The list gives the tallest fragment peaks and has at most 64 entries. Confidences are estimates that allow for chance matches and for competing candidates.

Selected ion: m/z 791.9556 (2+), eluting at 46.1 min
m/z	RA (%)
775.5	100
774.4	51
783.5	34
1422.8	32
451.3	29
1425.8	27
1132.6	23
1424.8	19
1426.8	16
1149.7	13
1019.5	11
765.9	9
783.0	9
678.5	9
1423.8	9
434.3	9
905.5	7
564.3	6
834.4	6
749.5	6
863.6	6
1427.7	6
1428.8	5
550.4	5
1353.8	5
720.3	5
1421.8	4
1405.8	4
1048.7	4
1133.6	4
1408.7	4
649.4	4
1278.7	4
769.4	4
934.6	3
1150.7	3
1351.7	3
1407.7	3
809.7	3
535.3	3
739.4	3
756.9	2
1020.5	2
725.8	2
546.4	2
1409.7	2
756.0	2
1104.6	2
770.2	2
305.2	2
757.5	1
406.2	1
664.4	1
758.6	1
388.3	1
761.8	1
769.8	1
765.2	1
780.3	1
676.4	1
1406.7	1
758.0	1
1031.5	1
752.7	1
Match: (tmtpro)-ETNANANIK(tmtpro)
Match confidence: 0.99
Lower-ranked matches: none
Mods: a TMTpro tag on the N-terminus and a TMTpro tag on K9; Calculated mass: 1581.8972 Da; Mass error: -0.3 ppm; Intensity explained: 30%; Cleavages seen: 8 of 8; From protein: Phosphate-binding protein (KY5_3809, A0A291QBG6); Protein positions: 41-49; Species: Streptomyces formicae
Fragment annotation: b1 at 434.3; y1 at 451.3; b2 at 535.3; y2-H2O at 546.4; y2 at 564.3; b3 at 649.4; y3 at 678.5; b4 at 720.3; y4 at 749.5; prec-H2O++ at 783.0; b5 at 834.4; y5 at 863.6; b6 at 905.5; y6 at 934.6; b7 at 1019.5; b7 M+1 at 1020.5; y7 at 1048.7; b8 at 1132.6; b8 M+1 at 1133.6; y8 at 1149.7; y8 M+1 at 1150.7

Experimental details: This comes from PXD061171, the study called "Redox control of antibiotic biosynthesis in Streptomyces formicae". The specimen is from Streptomyces formicae. Protein digestion was performed with trypsin. Note that the data were acquired on Orbitrap Eclipse with CID fragmentation. MS2 resolution: low (0.5 m/z tolerance).